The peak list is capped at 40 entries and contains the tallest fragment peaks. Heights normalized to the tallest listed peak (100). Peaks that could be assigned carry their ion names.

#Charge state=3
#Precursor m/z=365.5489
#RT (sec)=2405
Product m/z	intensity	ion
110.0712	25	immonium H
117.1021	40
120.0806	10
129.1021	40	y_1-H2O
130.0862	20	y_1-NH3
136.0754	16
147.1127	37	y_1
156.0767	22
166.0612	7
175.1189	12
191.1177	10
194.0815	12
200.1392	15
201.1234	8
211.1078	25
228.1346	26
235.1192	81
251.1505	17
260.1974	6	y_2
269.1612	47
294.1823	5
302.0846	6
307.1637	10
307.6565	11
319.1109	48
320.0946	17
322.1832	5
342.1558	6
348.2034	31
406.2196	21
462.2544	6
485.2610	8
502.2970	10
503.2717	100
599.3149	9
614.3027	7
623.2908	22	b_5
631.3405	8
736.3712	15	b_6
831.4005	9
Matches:
- RHEAELVLK (prob. 0.99)
Mods: none | Chemical formula: C48H83N15O14 | Theoretical neutral mass: 1093.6244 Da | Bond coverage: 4 of 8 | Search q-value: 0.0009 | Precursor neutral mass: 1093.625 Da | Cleavage: one end was not made by the enzyme

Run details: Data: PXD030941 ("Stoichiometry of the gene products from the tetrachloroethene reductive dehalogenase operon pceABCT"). Peptides were produced with trypsin as the protease. Instrument = Orbitrap Exploris 480.